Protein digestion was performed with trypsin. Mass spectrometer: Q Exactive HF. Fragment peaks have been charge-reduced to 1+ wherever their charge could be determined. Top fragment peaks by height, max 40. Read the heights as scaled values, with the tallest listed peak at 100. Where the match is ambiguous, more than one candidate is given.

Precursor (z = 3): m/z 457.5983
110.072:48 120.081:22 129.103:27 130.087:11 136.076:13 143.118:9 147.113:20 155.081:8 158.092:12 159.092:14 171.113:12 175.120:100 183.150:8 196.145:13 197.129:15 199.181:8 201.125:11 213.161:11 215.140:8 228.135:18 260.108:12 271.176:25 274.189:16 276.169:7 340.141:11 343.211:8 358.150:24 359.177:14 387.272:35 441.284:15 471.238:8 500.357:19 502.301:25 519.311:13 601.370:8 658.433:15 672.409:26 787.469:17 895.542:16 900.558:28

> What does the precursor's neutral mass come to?
1369.773 Da [(m/z − 1.00728) × 3].

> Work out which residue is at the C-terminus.
It is arginine (R).

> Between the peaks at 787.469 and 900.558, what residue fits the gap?
With a residue mass of 113.084, leucine or isoleucine (L/I) matches the gap of 113.089.

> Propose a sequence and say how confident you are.
LGYHLESALLVR (prob. 99%)

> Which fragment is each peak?
110.072 [Imm-H], 136.076 [Imm-Y], 143.118 [a_2], 158.092 [y_1-NH3], 171.113 [b_2], 175.120 [y_1], 213.161 [internal-LV], 274.189 [y_2], 358.150 [internal-GYH], 387.272 [y_3], 471.238 [b_4], 500.357 [y_4], 519.311 [y_9++], 658.433 [y_6], 787.469 [y_7], 900.558 [y_8]

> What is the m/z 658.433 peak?
At m/z 658.433: y_6, corresponding to the last 6 residues (SALLVR), charge 1+.

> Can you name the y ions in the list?
y1, y2, y3, y4, y6, y7, y8 and y9.

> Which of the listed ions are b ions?
b2 and b4.

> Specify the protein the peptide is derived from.
Ribonuclease 3 (rnc, A0ABY3YYC7), residues 31 to 42.